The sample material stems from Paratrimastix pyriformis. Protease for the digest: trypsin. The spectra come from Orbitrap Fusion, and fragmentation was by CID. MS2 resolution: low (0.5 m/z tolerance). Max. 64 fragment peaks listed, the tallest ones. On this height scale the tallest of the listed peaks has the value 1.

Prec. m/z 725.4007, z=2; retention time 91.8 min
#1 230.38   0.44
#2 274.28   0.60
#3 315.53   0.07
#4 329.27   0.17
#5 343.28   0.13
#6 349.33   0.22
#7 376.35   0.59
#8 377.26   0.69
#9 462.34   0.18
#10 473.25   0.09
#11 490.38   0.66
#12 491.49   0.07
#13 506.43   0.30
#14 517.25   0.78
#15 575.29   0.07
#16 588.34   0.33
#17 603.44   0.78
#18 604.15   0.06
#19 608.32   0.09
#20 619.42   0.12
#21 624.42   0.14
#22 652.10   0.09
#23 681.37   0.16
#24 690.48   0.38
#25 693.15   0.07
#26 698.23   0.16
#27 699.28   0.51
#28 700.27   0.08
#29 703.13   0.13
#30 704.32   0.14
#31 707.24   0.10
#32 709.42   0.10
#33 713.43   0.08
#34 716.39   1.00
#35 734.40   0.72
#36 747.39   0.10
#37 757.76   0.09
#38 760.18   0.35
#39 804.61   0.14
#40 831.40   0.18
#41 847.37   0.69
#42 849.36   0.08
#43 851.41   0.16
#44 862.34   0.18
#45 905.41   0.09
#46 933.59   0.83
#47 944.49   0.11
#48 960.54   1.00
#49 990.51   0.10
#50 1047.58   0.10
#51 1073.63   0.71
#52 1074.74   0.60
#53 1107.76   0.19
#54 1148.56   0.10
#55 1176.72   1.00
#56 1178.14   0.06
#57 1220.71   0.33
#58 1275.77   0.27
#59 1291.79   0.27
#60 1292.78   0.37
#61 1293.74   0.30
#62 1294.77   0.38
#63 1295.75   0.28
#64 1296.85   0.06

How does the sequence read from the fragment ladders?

Given a precursor m/z of 725.4007 and a charge of 2+, the neutral mass equals 1448.787 Da.

y series, read from the C-terminus, starting from water plus a proton (19.018):
y2 274.28: +255.26 = perhaps R + V (order unknown)
y(n) 517.25: +242.97 = perhaps D + Q, or E + N, or G + W, or R + S (order unknown)
y(n) 847.37: +330.12 = a gap, not read here
y(n) 960.54: +113.17 = L/I
y(n) 1073.63: +113.09 = L/I
Subtracting the last y ion from MH+: 376.16 = F with the terminal +229.16

b-ion ladder, read starting at the N-terminus, from a single proton (1.007):
b1 377.26: +376.25 = F with the terminal +229.16
b2 490.38: +113.12 = L/I
b3 603.44: +113.06 = L/I
b4 690.48: +87.04 = S
b5 747.39: +56.91 = G
b6 804.61: +57.22 = G
b7 933.59: +128.98 = E
b8 990.51: +56.92 = G
b9 1047.58: +57.07 = G
b10 1176.72: +129.14 = E
b11 1275.77: +99.05 = V
Beyond the last b ion, up to the whole peptide (MH+, less water): 156.01 = R

The spectrum matches (+229.16)-FIISGGEGGEVR, whose calculated mass is 1448.783 Da. The masses do not tell L from I, so that choice is not read from the ladders.

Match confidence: 99%
Assignments: 274.28 -> y2, 343.28 -> y7-H2O²⁺, 349.33 -> a1, 377.26 -> b1, 462.34 -> a2, 490.38 -> b2, 491.49 -> b2+i, 517.25 -> y5, 603.44 -> b3, 690.48 -> b4, 716.39 -> precursor-H2O²⁺, 747.39 -> b5, 804.61 -> b6, 847.37 -> y9, 933.59 -> b7, 960.54 -> y10, 990.51 -> b8, 1047.58 -> b9, 1073.63 -> y11, 1074.74 -> y11+i, 1176.72 -> b10, 1275.77 -> b11